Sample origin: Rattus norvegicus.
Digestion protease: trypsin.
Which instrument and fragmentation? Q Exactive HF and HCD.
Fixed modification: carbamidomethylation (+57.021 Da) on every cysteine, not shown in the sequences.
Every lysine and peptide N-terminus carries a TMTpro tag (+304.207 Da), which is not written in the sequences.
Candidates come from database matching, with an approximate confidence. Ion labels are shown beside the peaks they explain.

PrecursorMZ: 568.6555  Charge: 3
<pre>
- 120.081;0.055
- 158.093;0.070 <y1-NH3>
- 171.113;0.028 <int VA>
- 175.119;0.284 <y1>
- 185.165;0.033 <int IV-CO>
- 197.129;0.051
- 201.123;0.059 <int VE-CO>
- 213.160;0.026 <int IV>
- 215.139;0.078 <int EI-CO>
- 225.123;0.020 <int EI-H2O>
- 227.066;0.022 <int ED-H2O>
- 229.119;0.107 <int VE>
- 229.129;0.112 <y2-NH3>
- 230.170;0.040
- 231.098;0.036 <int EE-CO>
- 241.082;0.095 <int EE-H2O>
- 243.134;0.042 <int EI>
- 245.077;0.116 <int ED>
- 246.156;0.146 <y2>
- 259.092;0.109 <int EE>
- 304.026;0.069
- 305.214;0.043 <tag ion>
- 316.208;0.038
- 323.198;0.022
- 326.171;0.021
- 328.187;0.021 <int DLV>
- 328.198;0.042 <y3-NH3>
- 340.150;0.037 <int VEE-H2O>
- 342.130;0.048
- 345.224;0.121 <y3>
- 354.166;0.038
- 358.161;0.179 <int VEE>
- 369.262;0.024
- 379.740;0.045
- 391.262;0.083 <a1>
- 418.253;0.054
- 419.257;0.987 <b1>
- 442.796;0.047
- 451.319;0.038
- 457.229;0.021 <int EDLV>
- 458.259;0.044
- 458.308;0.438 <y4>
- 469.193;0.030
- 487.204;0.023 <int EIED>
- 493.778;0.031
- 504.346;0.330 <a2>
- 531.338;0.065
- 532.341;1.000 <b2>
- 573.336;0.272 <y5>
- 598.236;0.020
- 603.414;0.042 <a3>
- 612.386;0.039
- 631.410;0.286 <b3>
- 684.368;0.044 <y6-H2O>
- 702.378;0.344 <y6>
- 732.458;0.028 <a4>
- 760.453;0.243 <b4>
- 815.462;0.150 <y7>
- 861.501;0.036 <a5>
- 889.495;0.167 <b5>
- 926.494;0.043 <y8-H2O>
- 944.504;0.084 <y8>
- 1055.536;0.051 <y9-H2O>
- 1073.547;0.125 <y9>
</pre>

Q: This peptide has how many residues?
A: 12 residues long.

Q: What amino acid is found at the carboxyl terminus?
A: R, that is, arginine.

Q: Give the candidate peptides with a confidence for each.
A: NIVEEIEDLVAR, probability 0.99

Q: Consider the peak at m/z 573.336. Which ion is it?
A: The identity of the m/z 573.336 peak is y5: the last 5 residues (DLVAR), charge 1+.

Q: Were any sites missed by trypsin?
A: None were missed.

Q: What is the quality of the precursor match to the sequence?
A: m/z (calc) = 568.6548; error = +1.2 ppm.

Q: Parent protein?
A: Dolichyl-diphosphooligosaccharide--protein glycosyltransferase subunit 2 (Rpn2, P25235), residues 179 to 190.